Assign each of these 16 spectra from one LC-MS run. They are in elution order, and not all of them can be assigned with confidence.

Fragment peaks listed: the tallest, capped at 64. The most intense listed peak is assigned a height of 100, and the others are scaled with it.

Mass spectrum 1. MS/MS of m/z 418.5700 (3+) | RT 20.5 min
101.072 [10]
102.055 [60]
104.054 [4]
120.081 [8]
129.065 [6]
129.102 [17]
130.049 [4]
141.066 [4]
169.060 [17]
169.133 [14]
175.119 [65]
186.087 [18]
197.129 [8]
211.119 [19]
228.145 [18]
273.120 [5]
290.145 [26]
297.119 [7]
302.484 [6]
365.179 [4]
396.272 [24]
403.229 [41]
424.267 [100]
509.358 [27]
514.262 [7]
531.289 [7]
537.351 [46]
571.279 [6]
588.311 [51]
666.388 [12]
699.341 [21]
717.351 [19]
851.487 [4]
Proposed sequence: ARPVIEGQLDR - firm, 99%
Fragment ions: {"175.119": "y1", "290.145": "y2", "403.229": "y3", "531.289": "y4", "588.311": "y5", "717.351": "y6", "228.145": "b2", "424.267": "b4", "537.351": "b5", "666.388": "b6", "273.120": "y2-NH3", "514.262": "y4-NH3", "571.279": "y5-NH3", "699.341": "y6-H2O", "211.119": "b2-NH3", "396.272": "a4", "509.358": "a5", "169.133": "internal PV-CO", "186.087": "internal GQ", "197.129": "internal PV", "101.072": "imm Q", "102.055": "imm E"}

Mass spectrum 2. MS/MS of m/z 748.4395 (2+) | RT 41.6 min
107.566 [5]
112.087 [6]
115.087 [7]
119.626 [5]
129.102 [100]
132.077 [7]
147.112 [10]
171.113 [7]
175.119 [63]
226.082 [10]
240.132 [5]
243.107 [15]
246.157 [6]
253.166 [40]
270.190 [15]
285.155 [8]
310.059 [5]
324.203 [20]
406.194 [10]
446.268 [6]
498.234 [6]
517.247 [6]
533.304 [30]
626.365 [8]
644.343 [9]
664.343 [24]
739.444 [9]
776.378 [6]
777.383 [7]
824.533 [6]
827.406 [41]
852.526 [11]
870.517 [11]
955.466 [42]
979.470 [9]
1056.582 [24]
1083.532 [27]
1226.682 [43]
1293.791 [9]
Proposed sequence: IRAVGELIQNQVR - firm, 99%
Fragment ions: {"175.119": "y1", "644.343": "y5", "870.517": "y7", "1056.582": "y9", "1226.682": "y11", "270.190": "b2", "626.365": "b6", "739.444": "b7", "852.526": "b8", "253.166": "b2-NH3", "324.203": "b3-NH3", "824.533": "a8", "112.087": "imm R-NH3"}

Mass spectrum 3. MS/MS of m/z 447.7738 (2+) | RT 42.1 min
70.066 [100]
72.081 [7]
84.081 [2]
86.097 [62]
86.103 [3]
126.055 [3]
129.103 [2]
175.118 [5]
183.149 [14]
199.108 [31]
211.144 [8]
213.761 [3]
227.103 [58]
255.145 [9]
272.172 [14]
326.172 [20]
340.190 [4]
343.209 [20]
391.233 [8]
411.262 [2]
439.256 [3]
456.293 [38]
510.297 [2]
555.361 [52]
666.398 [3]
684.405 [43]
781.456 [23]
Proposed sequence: IPEVLAPR - firm, 99%
Fragment ions: {"175.118": "y1", "272.172": "y2", "343.209": "y3", "456.293": "y4", "555.361": "y5", "684.405": "y6", "781.456": "y7", "391.233": "y7²⁺", "211.144": "b2", "340.190": "b3", "439.256": "b4", "255.145": "y2-NH3", "666.398": "y6-H2O", "183.149": "a2", "411.262": "a4", "199.108": "internal PE-CO", "227.103": "internal PE", "326.172": "internal PEV", "70.066": "imm P", "72.081": "imm V", "86.097": "imm L/I"}

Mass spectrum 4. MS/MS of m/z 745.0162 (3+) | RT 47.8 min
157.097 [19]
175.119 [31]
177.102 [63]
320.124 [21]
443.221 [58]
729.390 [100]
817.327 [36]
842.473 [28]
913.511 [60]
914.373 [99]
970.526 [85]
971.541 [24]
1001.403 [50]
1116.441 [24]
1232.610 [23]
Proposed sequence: VRLTGSDLAGFDSPGSDDHMR - firm, 99%
Fragment ions: {"175.119": "y1", "443.221": "y3", "817.327": "y7", "914.373": "y8", "1001.403": "y9", "1116.441": "y10", "729.390": "b7", "842.473": "b8", "913.511": "b9", "970.526": "b10", "1232.610": "b12", "320.124": "internal GFD"}

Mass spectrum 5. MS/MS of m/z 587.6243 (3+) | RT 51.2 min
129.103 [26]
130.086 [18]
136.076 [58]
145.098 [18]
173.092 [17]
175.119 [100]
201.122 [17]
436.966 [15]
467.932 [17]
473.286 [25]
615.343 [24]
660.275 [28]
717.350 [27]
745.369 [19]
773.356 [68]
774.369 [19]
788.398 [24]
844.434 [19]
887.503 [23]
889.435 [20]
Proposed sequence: RAMEDGIVTADEALGGR - good, 90%
Fragment ions: {"175.119": "y1", "473.286": "y5", "717.350": "y7", "788.398": "y8", "889.435": "y9", "660.275": "b6", "773.356": "b7", "745.369": "a7", "145.098": "internal TA-CO", "173.092": "internal TA", "201.122": "internal VT"}

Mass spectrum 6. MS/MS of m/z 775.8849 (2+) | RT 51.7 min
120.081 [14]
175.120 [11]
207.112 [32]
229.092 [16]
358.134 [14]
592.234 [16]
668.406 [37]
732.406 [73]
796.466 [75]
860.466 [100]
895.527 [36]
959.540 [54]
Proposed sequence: SFNNEVGAPVTM[Oxidation]LR - good, 90%
Fragment ions: {"175.120": "y1", "732.406": "y6", "860.466": "y8", "959.540": "y9", "592.234": "b5", "668.406": "y6-CH4SO", "796.466": "y8-CH4SO", "207.112": "a2", "229.092": "internal NN", "358.134": "internal NNE", "120.081": "imm F"}

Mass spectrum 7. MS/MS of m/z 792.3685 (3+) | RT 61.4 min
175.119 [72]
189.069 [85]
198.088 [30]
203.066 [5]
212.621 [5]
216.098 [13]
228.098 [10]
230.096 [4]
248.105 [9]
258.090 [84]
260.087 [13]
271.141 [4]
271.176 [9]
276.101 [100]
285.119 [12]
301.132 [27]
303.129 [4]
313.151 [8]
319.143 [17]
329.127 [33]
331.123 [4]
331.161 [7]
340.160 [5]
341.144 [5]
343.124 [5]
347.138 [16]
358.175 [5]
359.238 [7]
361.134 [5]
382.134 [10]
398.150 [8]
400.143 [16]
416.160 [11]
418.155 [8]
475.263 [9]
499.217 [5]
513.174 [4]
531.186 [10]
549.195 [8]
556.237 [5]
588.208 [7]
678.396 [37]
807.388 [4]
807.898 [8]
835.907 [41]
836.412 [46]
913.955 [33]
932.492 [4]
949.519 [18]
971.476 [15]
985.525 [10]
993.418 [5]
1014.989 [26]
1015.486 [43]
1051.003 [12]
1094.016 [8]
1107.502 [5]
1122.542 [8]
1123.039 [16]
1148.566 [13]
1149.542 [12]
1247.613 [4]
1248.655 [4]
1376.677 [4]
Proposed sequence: MGSASDGVGGYEVTDRDTAFAIR - firm, 99%
Fragment ions: {"175.119": "y1", "359.238": "y3", "678.396": "y6", "949.519": "y8", "475.263": "y8²⁺", "807.388": "y14²⁺", "835.907": "y15²⁺", "913.955": "y17²⁺", "971.476": "y18²⁺", "1014.989": "y19²⁺", "1094.016": "y21²⁺", "1122.542": "y22²⁺", "189.069": "b2", "276.101": "b3", "347.138": "b4", "549.195": "b6", "271.176": "y2-NH3", "932.492": "y8-NH3", "1148.566": "y10-NH3", "1376.677": "y12-NH3", "258.090": "b3-H2O", "329.127": "b4-H2O", "416.160": "b5-H2O", "531.186": "b6-H2O", "588.208": "b7-H2O", "248.105": "a3", "319.143": "a4", "198.088": "internal GSA-H2O", "203.066": "internal SD", "216.098": "internal GSA", "260.087": "internal SDG", "271.141": "internal GVGG", "303.129": "internal GSAS", "331.123": "internal ASDG", "361.134": "internal SASD", "836.412": "y15²⁺ iso1", "1015.486": "y19²⁺ iso1", "1123.039": "y22²⁺ iso1"}

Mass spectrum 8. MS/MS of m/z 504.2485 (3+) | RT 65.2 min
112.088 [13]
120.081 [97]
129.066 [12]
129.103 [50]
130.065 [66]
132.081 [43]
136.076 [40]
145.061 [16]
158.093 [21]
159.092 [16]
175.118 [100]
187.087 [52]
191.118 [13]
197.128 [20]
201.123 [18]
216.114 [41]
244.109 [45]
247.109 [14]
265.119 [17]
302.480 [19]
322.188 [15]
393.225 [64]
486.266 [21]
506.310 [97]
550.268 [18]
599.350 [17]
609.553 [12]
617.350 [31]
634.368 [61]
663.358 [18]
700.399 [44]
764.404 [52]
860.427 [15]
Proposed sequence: EYAGNGGDLQLAFR - good, 90%
Fragment ions: {"175.118": "y1", "322.188": "y2", "393.225": "y3", "506.310": "y4", "634.368": "y5", "158.093": "y1-NH3", "265.119": "a2", "129.066": "internal AG", "112.088": "imm R-NH3", "120.081": "imm F", "136.076": "imm Y"}

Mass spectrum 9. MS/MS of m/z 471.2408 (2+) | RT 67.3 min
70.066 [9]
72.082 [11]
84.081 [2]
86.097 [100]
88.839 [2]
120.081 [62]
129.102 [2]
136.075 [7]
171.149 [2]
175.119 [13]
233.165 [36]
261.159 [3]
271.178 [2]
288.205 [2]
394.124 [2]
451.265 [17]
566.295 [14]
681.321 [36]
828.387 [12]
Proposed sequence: LFDDYLR - firm, 99%
Fragment ions: {"175.119": "y1", "288.205": "y2", "451.265": "y3", "566.295": "y4", "681.321": "y5", "828.387": "y6", "261.159": "b2", "271.178": "y2-NH3", "233.165": "a2", "394.124": "internal DDY", "86.097": "imm L/I", "120.081": "imm F", "136.075": "imm Y"}

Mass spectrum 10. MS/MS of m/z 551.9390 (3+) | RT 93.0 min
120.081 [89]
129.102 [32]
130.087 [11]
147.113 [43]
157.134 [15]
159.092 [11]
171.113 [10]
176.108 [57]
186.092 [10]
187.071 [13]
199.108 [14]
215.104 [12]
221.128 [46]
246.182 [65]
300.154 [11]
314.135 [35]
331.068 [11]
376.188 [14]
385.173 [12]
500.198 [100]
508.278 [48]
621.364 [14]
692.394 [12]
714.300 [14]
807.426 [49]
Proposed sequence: FTPTDADVDAIFDVK - good, 90%
Fragment ions: {"147.113": "y1", "246.182": "y2", "508.278": "y4", "621.364": "y5", "692.394": "y6", "807.426": "y7", "129.102": "y1-H2O", "130.087": "y1-NH3", "221.128": "a2", "171.113": "internal TP-CO", "187.071": "internal DA", "199.108": "internal TP", "215.104": "internal DV", "300.154": "internal TPT", "314.135": "internal PTD", "376.188": "internal IFD", "385.173": "internal PTDA", "500.198": "internal PTDAD", "120.081": "imm F"}

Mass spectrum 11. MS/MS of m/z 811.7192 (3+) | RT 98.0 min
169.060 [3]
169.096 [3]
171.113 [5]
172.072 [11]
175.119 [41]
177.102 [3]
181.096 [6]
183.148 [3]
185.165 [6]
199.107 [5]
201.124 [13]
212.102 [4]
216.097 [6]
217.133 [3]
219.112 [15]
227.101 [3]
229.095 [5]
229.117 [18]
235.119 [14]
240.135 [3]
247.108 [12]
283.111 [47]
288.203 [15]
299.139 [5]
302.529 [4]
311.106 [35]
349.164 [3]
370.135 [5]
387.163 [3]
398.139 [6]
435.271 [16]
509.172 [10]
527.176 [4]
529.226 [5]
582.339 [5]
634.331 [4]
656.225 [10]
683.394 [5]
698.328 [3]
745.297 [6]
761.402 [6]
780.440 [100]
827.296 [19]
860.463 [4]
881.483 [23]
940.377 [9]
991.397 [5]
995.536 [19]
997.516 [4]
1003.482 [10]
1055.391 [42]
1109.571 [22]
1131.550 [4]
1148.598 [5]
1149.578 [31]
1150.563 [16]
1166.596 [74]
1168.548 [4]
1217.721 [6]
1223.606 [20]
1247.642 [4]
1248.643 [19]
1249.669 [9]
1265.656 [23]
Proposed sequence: M[Oxidation]YSEEGNLDIVGNNTPTFFLR - firm, 99%
Fragment ions: {"175.119": "y1", "288.203": "y2", "435.271": "y3", "582.339": "y4", "683.394": "y5", "780.440": "y6", "881.483": "y7", "995.536": "y8", "1109.571": "y9", "1166.596": "y10", "1265.656": "y11", "311.106": "b2", "398.139": "b3", "527.176": "b4", "656.225": "b5", "827.296": "b7", "940.377": "b8", "1055.391": "b9", "1148.598": "y10-H2O", "1149.578": "y10-NH3", "1247.642": "y11-H2O", "1248.643": "y11-NH3", "247.108": "b2-CH4SO", "509.172": "b4-H2O", "991.397": "b9-CH4SO", "283.111": "a2", "171.113": "internal TP-CO", "172.072": "internal GN", "181.096": "internal TP-H2O", "199.107": "internal TP", "201.124": "internal LD-CO", "216.097": "internal NT", "229.095": "internal NN", "229.117": "internal LD", "387.163": "internal GNNT"}

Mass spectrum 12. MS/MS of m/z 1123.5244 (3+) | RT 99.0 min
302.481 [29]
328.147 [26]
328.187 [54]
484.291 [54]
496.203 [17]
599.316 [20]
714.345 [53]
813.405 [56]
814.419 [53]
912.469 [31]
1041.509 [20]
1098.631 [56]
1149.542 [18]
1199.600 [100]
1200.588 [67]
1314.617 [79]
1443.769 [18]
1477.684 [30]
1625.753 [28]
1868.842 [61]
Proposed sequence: IVDPETASAQAASM[Oxidation]LGADFYDGTEVVDDHTVK - good, 90%
Fragment ions: {"484.291": "y4", "599.316": "y5", "714.345": "y6", "912.469": "y8", "1041.509": "y9", "1199.600": "y11", "1314.617": "y12", "1477.684": "y13", "328.187": "b3", "813.405": "b8"}

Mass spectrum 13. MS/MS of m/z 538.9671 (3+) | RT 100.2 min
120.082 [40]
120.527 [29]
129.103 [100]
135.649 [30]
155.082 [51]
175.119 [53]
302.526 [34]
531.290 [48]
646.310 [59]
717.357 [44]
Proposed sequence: GPIFASIVLADEINR - good, 90%
Fragment ions: {"175.119": "y1", "531.290": "y4", "717.357": "y6", "155.082": "b2", "120.082": "imm F"}

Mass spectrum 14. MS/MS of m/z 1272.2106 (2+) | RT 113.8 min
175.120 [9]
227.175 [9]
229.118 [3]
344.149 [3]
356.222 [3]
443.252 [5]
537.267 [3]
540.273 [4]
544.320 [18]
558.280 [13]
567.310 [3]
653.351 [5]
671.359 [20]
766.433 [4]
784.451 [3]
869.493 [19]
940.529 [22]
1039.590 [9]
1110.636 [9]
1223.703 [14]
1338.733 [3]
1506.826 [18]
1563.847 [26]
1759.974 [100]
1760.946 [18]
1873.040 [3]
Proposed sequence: LLTDVELPVGPADLAVAPIDAQAVR - firm, 99%
Fragment ions: {"175.120": "y1", "544.320": "y5", "869.493": "y8", "940.529": "y9", "1039.590": "y10", "1110.636": "y11", "1223.703": "y12", "1338.733": "y13", "1506.826": "y15", "1563.847": "y16", "1759.974": "y18", "1873.040": "y19", "227.175": "b2", "443.252": "b4", "671.359": "b6", "784.451": "b7", "653.351": "b6-H2O", "766.433": "b7-H2O", "229.118": "internal VE", "537.267": "internal PVGPAD", "567.310": "internal PADLAV"}

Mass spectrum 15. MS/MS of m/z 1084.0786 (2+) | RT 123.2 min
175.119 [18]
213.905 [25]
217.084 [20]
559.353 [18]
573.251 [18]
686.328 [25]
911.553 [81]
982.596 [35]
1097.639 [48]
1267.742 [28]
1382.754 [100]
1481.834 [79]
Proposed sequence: TDADLGLVDGLDAPALAGLLEK - tentative, 45%; alternatively TDADIGLVDGLDAPALAGLIEK - tentative, 45%
Fragment ions for the leading candidate: {"559.353": "y5", "911.553": "y9", "982.596": "y10", "1097.639": "y11", "1267.742": "y13", "1382.754": "y14", "1481.834": "y15", "217.084": "b2", "573.251": "b6", "686.328": "b7"}

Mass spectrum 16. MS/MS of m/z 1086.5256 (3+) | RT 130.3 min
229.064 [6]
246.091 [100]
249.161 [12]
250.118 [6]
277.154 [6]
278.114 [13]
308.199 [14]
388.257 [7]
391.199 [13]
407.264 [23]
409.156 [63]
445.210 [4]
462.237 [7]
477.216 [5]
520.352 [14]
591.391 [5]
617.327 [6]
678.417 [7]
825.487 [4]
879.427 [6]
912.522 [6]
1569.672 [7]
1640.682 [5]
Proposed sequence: MNYLASPPLVIAYALAGSM[Oxidation]HFDFDNDALGK - tentative, 60%
Fragment ions: {"388.257": "y4", "617.327": "y6", "879.427": "y8", "1569.672": "y14", "246.091": "b2", "409.156": "b3", "229.064": "b2-NH3", "249.161": "internal YL-CO", "250.118": "internal NY-CO", "277.154": "internal YL", "278.114": "internal NY", "308.199": "internal PPL", "391.199": "internal NYL", "407.264": "internal PPLV", "462.237": "internal NYLA", "520.352": "internal PPLVI", "591.391": "internal PPLVIA"}

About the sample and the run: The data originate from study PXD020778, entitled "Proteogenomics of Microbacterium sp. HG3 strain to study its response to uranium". Sample source (organism): Microbacterium sp. Experimental condition: strain: HG3. Digestion of the proteins employed trypsin. Spectra from Q Exactive HF.